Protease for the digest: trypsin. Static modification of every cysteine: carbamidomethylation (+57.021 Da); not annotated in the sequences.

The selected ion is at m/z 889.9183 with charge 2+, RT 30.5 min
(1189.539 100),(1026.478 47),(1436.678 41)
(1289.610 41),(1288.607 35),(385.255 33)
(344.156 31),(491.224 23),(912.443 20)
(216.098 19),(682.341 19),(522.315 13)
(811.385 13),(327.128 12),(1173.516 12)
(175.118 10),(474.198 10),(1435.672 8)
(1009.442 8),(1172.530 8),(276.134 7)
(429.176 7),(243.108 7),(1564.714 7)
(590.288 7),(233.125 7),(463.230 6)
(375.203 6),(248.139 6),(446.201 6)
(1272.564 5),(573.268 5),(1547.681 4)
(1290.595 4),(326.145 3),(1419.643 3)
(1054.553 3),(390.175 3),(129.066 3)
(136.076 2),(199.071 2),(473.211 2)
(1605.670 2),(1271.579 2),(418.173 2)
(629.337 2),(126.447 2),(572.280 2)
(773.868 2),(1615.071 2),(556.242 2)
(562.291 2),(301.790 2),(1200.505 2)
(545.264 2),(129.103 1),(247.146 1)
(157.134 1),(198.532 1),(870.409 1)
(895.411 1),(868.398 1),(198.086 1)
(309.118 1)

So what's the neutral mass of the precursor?
1777.822 Da = 2 × (m/z − 1.00728).

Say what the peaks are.
- 175.12: y1+ +R
- 385.26: y3+ +PL
- 522.32: y4+ +H
- 682.34: y5+ +C
- 811.39: y6+ +E
- 1026.48: y8+ +NT
- 1189.54: y9+ +Y
- 1288.61: y10+ +V
- 1435.67: y11+ +F
- 216.10: b2+ +TN
- 344.16: b3+ +Q
- 491.22: b4+ +F
- 590.29: b5+ +V
- 895.41: y7-NH3+
- 1009.44: y8-NH3+
- 1271.58: y10-NH3+
- 198.09: b2-H2O+
- 199.07: b2-NH3+
- 326.15: b3-H2O+
- 327.13: b3-NH3+
- 473.21: b4-H2O+
- 474.20: b4-NH3+
- 572.28: b5-H2O+
- 573.27: b5-NH3+
- 463.23: a4+
- 243.11: internal NQ
- 248.14: internal QF-CO
- 276.13: internal QF
- 375.20: internal QFV
- 390.18: internal NQF
- 136.08: Y immonium
- 1289.61: y10+ iso1

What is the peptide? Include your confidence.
{"TNQFVYNTECHPLR": "99%"}

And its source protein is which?
alpha-1,2-Mannosidase (SMACR_03884, A0A8S8ZS51), residues 547 to 560.